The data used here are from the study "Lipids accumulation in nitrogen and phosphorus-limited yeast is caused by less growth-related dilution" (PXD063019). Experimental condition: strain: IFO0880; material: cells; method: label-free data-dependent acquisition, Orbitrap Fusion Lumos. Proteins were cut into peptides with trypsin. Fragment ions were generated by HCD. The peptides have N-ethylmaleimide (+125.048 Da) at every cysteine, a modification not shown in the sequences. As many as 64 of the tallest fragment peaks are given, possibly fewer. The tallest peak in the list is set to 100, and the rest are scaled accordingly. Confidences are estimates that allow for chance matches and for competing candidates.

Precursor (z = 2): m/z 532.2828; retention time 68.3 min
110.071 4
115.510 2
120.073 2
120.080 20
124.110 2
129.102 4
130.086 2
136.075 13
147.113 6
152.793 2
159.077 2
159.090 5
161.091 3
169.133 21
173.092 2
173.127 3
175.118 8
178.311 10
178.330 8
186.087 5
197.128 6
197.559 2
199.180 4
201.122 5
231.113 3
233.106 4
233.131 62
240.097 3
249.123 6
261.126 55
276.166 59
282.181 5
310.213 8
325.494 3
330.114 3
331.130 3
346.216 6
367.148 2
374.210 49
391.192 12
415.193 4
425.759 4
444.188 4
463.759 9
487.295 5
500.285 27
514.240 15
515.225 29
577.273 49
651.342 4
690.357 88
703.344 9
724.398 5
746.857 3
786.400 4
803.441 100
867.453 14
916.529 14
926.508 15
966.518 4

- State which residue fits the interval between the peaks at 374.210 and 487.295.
  Gap 113.085: leucine or isoleucine (L/I), residue mass 113.084.

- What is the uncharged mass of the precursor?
  1062.551 Da, found by subtracting 1.00728 from the m/z and multiplying the difference by 2.

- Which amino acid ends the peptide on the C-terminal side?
  Arginine, symbol R.

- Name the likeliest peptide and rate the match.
  M(ox)LLLWDTR
Confidence: 99%

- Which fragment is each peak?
  159.090	imm(W)
175.118	y1
197.128	b2-CH4SO
233.131	a2
261.126	b2
276.166	y2
310.213	b3-CH4SO
346.216	a3
374.210	b3
391.192	y3
487.295	b4
500.285	p-CH4SO^2+
577.273	y4
690.357	y5
724.398	b6-CH4SO
803.441	y6
916.529	y7

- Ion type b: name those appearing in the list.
  b2, b3 and b4.

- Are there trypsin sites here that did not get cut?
  Missed cleavages: none.